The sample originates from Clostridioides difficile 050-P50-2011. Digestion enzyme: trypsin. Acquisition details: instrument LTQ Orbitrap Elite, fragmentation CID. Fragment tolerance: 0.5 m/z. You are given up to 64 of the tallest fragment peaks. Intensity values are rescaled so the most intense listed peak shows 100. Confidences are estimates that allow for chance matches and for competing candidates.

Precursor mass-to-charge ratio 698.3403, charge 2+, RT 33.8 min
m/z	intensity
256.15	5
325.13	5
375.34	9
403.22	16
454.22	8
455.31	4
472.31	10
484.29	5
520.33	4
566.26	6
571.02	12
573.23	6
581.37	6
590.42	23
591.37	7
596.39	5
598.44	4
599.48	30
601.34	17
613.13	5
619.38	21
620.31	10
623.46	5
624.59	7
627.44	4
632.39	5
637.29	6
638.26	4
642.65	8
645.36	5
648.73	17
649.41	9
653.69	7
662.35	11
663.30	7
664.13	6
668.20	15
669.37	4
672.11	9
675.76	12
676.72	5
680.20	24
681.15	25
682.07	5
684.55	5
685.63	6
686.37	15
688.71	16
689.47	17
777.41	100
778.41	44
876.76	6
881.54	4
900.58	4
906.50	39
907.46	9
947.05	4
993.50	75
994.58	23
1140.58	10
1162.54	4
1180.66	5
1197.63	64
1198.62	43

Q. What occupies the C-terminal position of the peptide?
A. K, lysine.

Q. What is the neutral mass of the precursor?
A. 1394.666 Da. Working: subtract the proton mass 1.00728 from the m/z, then multiply by 2.

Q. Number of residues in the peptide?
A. 14 amino acid residues.

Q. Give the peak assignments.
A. {"256.15": "b3", "375.34": "a4", "403.22": "b4", "472.31": "b5-H2O", "566.26": "y6", "571.02": "y11++", "590.42": "y12-H2O++", "599.48": "y12++", "601.34": "b6-H2O", "619.38": "b6", "620.31": "b6 iso1", "648.73": "y13++", "662.35": "y7-H2O", "689.47": "p-H2O++", "777.41": "y8", "778.41": "y8 iso1", "900.58": "b9-NH3", "906.50": "y9", "907.46": "y9 iso1", "993.50": "y10", "994.58": "y10 iso1", "1140.58": "y11", "1162.54": "b12", "1180.66": "y12-NH3", "1197.63": "y12", "1198.62": "y12 iso1"}

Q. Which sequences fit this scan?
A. VVGFSEPNSSSASK - firm, 99%

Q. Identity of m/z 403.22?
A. m/z 403.22 is due to b4, that is, the first 4 residues (VVGF), charge 1+.

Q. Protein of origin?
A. Aspartate carbamoyltransferase catalytic subunit (pyrB, Q18CS8), residues 70 to 83.